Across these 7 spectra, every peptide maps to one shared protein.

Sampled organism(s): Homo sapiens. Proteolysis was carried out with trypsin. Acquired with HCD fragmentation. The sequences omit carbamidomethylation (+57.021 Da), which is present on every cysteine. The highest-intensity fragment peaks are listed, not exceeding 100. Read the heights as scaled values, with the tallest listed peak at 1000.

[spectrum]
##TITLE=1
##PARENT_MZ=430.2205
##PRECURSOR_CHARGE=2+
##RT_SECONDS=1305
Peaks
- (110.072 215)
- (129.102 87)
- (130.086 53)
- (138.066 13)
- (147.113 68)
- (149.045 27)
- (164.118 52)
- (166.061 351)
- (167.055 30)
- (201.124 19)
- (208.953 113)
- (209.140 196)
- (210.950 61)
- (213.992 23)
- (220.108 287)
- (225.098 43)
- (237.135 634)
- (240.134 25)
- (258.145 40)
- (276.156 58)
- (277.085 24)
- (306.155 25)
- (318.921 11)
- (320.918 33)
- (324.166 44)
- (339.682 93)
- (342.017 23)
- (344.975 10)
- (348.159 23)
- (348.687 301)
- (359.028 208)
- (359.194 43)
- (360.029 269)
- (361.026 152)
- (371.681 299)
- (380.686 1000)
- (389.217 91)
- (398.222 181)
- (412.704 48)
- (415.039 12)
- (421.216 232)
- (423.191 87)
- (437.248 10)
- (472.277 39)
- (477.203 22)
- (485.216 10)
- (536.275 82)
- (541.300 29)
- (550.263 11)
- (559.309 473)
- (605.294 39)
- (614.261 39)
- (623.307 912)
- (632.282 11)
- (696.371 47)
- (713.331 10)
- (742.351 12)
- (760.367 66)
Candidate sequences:
1. VHSLM[Oxidation]EK (0.99)
Fragment annotation:
110.072	immonium H
129.102	y1-H2O
130.086	y1-NH3
147.113	y1
201.124	int SL
209.140	a2
225.098	int HS
237.135	b2
258.145	y2-H2O
276.156	y2
277.085	int M[Oxidation]E
306.155	b3-H2O
324.166	b3
348.159	b6-H2O²⁺
348.687	y6-CH4SO²⁺
359.194	y3-CH4SO
371.681	y6-H2O²⁺
380.686	y6²⁺
398.222	prec-CH4SO²⁺
421.216	prec-H2O²⁺
423.191	y3
437.248	b4
472.277	y4-CH4SO
477.203	int SLM[Oxidation]E
485.216	int HSLM[Oxidation]
536.275	y4
559.309	y5-CH4SO
605.294	y5-H2O
623.307	y5
696.371	y6-CH4SO
713.331	b6
742.351	y6-H2O
760.367	y6

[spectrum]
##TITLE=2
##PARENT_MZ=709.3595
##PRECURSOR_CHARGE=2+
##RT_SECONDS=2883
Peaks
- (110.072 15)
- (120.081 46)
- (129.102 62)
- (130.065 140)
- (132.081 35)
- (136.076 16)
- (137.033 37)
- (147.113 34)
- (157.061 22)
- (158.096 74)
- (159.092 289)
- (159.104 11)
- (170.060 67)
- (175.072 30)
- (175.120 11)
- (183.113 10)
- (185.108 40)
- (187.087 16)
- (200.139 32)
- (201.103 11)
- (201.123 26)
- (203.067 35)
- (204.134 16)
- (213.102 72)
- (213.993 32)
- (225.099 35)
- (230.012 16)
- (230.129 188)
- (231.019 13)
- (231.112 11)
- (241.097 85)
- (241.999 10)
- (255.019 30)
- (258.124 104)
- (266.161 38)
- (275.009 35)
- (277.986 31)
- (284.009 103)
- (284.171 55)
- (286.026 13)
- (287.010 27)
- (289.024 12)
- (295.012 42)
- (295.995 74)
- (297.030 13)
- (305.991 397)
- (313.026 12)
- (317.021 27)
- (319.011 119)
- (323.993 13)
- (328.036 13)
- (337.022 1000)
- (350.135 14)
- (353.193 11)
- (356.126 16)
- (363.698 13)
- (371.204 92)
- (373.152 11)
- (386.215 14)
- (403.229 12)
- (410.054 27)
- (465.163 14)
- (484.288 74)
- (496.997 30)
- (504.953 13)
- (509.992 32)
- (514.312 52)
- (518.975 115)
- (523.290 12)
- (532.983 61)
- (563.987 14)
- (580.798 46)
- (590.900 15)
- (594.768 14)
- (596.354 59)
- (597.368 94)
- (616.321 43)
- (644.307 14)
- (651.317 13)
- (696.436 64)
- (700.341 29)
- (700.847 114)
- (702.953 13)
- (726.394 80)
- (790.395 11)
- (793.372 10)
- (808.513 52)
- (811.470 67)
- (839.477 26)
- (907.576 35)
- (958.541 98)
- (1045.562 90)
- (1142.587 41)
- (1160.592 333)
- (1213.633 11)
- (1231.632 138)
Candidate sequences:
1. WADSFDVLLSHK (0.99)
Fragment annotation:
110.072	immonium H
120.081	immonium F
129.102	y1-H2O
147.113	y1
159.092	immonium W
230.129	a2
258.124	b2
266.161	y2-H2O
284.171	y2
350.135	int DSF
353.193	y3-H2O
371.204	y3
373.152	b3
465.163	int DSFD
484.288	y4
523.290	y9²⁺
580.798	y10²⁺
597.368	y5
616.321	y11²⁺
696.436	y6
700.847	prec-NH3²⁺
811.470	y7
958.541	y8
1045.562	y9
1142.587	y10-H2O
1160.592	y10
1213.633	y11-H2O
1231.632	y11

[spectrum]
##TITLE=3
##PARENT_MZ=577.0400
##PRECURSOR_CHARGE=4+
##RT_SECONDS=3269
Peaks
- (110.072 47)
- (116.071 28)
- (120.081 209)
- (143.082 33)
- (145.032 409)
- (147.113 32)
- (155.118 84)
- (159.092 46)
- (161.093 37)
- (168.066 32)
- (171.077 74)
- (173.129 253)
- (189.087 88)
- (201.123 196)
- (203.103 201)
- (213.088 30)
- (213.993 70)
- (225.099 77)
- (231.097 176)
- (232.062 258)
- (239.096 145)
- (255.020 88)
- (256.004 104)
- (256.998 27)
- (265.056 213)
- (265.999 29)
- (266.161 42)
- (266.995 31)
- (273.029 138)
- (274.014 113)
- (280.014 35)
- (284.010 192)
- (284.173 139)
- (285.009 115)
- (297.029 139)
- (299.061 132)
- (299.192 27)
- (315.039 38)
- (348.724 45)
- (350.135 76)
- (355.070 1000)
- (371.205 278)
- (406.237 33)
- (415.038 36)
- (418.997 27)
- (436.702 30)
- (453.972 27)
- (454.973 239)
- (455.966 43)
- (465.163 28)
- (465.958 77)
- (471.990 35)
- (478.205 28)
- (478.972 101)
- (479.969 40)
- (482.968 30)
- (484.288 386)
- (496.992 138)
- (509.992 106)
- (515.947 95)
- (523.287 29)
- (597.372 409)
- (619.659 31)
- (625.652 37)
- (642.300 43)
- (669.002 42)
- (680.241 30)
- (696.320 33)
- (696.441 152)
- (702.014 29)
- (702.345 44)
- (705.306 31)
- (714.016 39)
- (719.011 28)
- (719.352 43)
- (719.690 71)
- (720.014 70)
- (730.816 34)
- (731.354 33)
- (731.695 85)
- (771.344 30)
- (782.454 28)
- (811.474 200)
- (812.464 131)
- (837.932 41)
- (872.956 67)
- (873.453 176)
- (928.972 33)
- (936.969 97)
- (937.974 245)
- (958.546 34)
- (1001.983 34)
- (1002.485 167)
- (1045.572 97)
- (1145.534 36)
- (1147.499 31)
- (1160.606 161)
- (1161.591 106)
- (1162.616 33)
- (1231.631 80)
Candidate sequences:
1. LSTEEATRWADSFDVLLSHK (0.99)
Fragment annotation:
110.072	immonium H
120.081	immonium F
147.113	y1
159.092	immonium W
173.129	a2
201.123	b2
266.161	y2-H2O
284.173	y2
299.192	y5²⁺
348.724	y6²⁺
350.135	int DSF
371.205	y3
406.237	y7²⁺
465.163	int DSFD
484.288	y4
523.287	y9²⁺
597.372	y5
625.652	y16³⁺
696.441	y6
702.345	y18³⁺
731.354	y19³⁺
731.695	y19³⁺ M+1
811.474	y7
837.932	y14²⁺
873.453	y15²⁺
928.972	y16-H2O²⁺
937.974	y16²⁺
958.546	y8
1002.485	y17²⁺
1045.572	y9
1160.606	y10
1231.631	y11

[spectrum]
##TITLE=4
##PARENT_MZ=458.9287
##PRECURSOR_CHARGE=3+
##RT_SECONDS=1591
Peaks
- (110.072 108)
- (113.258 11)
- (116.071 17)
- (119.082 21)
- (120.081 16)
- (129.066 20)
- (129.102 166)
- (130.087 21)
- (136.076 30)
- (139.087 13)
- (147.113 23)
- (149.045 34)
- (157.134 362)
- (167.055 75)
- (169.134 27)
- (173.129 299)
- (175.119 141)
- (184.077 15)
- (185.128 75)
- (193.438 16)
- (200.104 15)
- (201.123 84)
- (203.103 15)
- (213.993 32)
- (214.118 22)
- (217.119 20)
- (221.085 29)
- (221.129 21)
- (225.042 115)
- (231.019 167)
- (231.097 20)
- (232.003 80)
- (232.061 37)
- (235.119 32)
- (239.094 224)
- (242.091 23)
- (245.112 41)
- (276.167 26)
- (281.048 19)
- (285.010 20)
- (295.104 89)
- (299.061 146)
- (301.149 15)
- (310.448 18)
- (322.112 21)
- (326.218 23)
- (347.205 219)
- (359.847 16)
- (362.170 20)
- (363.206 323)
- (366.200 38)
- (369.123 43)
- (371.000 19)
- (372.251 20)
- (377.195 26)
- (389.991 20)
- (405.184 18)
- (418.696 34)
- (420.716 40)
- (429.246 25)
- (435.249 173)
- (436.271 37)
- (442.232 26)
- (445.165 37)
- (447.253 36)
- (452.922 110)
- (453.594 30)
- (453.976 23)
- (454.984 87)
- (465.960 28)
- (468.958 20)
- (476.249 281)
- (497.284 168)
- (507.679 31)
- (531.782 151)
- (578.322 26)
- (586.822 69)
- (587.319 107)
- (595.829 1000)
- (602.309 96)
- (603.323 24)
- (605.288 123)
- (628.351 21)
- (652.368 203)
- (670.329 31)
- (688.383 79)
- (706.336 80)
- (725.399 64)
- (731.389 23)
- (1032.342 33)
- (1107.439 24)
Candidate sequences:
1. ALKRLSTEEATR (0.99)
Fragment annotation:
157.134	a2
173.129	int LS-CO
175.119	y1
185.128	b2
201.123	int LS
203.103	int TE-CO
231.097	int TE
276.167	y2
326.218	b6-H2O²⁺
347.205	y3
435.249	y11³⁺
452.922	prec-H2O³⁺
476.249	y4
531.782	y9²⁺
586.822	y10-H2O²⁺
587.319	y10-NH3²⁺
595.829	y10²⁺
605.288	y5
652.368	y11²⁺
706.336	y6

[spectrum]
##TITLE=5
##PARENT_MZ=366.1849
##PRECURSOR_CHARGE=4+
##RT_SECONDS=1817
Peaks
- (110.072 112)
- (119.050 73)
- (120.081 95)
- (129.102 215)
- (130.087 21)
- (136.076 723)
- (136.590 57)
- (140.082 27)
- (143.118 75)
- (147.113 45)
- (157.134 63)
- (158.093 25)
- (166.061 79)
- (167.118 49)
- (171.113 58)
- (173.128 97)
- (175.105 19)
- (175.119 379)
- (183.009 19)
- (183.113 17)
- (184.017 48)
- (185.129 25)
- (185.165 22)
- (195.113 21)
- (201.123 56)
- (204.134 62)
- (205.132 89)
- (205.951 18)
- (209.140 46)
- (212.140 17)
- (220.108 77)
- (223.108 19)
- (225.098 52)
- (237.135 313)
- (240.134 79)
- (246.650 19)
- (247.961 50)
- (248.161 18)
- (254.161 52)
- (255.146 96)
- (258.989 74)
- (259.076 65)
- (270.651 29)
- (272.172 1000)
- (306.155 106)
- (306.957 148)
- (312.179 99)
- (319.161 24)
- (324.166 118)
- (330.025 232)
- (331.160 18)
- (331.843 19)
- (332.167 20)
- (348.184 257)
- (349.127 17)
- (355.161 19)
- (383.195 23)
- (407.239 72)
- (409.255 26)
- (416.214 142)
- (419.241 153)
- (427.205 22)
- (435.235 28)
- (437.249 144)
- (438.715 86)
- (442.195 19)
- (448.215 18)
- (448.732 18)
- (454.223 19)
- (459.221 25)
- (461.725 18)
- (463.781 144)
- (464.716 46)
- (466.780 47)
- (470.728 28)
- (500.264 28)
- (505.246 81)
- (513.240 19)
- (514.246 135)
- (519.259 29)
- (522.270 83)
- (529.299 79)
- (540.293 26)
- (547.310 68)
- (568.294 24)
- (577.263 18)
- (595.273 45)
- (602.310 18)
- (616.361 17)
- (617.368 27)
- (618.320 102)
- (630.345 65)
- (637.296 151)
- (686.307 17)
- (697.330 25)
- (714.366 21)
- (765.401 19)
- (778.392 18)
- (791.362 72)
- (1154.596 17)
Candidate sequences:
1. VHSLMEKDSYPR (0.99)
Fragment annotation:
110.072	immonium H
136.076	immonium Y
136.590	y2²⁺
158.093	y1-NH3
173.128	int SL-CO
175.119	y1
183.113	int SL-H2O
201.123	int SL
209.140	a2
225.098	int HS
237.135	b2
254.161	y2-H2O
255.146	y2-NH3
272.172	y2
306.155	b3-H2O
324.166	b3
331.160	int KDS
383.195	y6²⁺
409.255	a4
419.241	b4-H2O
435.235	y3
437.249	b4
438.715	y7-H2O²⁺
461.725	b8-H2O²⁺
470.728	b8²⁺
505.246	y4-NH3
513.240	y8²⁺
514.246	b9²⁺
522.270	y4
540.293	a5
568.294	b5
637.296	y5
697.330	b6
765.401	y6

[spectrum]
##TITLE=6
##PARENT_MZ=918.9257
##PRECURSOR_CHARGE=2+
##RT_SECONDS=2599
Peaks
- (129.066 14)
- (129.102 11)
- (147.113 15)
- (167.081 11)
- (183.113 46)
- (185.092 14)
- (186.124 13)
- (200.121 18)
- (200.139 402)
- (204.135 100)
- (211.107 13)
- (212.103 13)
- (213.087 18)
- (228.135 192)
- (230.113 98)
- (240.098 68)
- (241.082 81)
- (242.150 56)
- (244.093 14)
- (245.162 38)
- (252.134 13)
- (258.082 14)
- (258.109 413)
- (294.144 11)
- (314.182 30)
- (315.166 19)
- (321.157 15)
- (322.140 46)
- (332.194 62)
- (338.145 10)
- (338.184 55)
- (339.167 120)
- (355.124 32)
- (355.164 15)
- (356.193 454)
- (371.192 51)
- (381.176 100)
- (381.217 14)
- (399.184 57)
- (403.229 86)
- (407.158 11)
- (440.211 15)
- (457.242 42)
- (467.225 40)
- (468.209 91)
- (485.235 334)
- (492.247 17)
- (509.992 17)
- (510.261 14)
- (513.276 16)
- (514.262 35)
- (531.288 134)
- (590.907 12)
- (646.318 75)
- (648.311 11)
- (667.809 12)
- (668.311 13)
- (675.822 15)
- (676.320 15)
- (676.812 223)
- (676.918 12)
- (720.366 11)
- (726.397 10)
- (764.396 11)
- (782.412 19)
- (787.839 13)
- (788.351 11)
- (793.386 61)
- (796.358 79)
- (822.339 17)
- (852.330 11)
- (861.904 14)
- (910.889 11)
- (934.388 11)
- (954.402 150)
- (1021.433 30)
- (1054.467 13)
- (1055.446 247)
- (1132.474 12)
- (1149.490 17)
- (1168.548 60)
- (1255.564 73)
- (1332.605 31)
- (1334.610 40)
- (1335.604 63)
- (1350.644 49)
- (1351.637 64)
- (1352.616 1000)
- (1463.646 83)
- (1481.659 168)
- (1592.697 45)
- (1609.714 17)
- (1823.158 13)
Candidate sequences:
1. NLQEPSLTCFDQ[Deamidated]AQGK (0.99)
Fragment annotation:
129.102	y1-H2O
147.113	y1
167.081	int PS-H2O
185.092	int PS
186.124	y2-H2O
200.139	a2
204.135	y2
211.107	b2-NH3
228.135	b2
230.113	int QE-CO
240.098	int QE-H2O
242.150	int LQ
258.109	int QE
314.182	y3-H2O
315.166	y3-NH3
332.194	y3
338.184	b3-H2O
339.167	b3-NH3
355.164	int QEP
356.193	b3
371.192	int LQE
403.229	y4
457.242	a4
467.225	b4-H2O
468.209	b4-NH3
485.235	b4
667.809	y12-H2O²⁺
668.311	y12-H2O²⁺ M+1
676.812	y12²⁺
764.396	b7-H2O
782.412	b7
796.358	y14-H2O²⁺
861.904	y15²⁺
954.402	y8
1055.446	y9
1255.564	y11
1334.610	y12-H2O
1335.604	y12-H2O M+1
1352.616	y12
1463.646	y13-H2O
1481.659	y13
1592.697	y14-NH3
1609.714	y14

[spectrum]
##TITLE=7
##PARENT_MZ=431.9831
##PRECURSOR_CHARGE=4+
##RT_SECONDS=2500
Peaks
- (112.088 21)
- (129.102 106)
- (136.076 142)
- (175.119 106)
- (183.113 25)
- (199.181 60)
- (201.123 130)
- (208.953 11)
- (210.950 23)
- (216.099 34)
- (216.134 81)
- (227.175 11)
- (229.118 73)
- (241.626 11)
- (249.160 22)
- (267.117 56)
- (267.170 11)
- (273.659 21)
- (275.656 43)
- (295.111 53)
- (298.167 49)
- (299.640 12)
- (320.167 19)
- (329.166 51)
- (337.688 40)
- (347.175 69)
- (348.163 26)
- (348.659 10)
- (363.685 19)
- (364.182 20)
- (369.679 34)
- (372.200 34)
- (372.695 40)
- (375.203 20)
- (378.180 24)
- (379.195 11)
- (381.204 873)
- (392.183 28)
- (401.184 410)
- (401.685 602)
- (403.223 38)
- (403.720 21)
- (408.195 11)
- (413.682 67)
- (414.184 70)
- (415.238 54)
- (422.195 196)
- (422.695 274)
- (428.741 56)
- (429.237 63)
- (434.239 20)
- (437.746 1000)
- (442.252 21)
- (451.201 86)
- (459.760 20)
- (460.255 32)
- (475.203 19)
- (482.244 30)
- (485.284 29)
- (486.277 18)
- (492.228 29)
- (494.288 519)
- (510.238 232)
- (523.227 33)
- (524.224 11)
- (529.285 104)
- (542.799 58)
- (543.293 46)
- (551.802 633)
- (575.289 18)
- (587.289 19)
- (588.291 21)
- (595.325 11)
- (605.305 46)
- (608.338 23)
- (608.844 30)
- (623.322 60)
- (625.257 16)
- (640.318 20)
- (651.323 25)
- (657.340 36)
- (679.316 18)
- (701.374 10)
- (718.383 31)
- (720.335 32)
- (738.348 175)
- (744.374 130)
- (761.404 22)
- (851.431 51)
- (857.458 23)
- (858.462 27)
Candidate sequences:
1. SKMYLDLLSQSQRR (0.99)
Fragment annotation:
112.088	immonium R-NH3
136.076	immonium Y
175.119	y1
183.113	int LS-H2O
199.181	int LL-CO
201.123	int LS
216.099	int SQ
216.134	b2
227.175	int LL
229.118	int LD
267.117	int MY-CO
273.659	y4²⁺
295.111	int MY
329.166	b3-H2O
337.688	y5²⁺
347.175	b3
369.679	b6²⁺
372.200	y6-H2O²⁺
372.695	y6-NH3²⁺
381.204	y6²⁺
392.183	int YLD
408.195	int MYL
428.741	y7-H2O²⁺
429.237	y7-NH3²⁺
437.746	y7²⁺
442.252	y3-NH3
460.255	y11³⁺
482.244	a4
485.284	y8-H2O²⁺
492.228	b4-H2O
494.288	y8²⁺
510.238	b4
529.285	y4-NH3
542.799	y9-H2O²⁺
543.293	y9-NH3²⁺
551.802	y9²⁺
595.325	a5
623.322	b5
657.340	y5-NH3
720.335	b6-H2O
738.348	b6
744.374	y6-NH3
761.404	y6
851.431	b7
857.458	y7-NH3

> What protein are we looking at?
Regulator of G-protein signaling 8 (RGS8, P57771).

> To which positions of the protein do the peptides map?
ALKRLSTEEATR (41-52), LSTEEATRWADSFDVLLSHK (45-64), WADSFDVLLSHK (53-64), NLQEPSLTCFDQAQGK (134-149), VHSLMEK (150-156), VHSLMEKDSYPR (150-161), SKMYLDLLSQSQRR (165-178).

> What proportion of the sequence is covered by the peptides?
In residues: 66 of 180, or 37%.